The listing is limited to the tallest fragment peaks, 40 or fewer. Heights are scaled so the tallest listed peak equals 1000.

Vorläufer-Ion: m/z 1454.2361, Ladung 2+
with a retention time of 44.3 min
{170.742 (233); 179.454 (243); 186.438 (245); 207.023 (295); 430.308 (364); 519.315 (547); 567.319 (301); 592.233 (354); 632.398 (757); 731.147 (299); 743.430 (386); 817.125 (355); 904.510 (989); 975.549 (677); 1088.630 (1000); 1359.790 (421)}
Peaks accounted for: 519.315: y5, 632.398: y6, 743.430: y7-17, 904.510: y9, 975.549: y10, 1088.630: y11, 1359.790: y14
Likeliest peptide: ASIDNTNFNNIDGATTAVLAGSQIGTLTK
Est. probability: 0.60
Precursor neutral mass: 2906.458 Da

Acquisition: Organism(s): Flavobacterium johnsoniae UW101. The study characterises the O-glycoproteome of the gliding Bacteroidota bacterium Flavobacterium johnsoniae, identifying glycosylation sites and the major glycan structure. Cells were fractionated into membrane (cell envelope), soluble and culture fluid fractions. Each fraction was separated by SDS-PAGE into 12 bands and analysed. Sample conditions: strain: UW101; extract: SDS-PAGE gel bands, trypsin digest. Proteolysis was carried out with trypsin. The measurements were made on Orbitrap Fusion Lumos.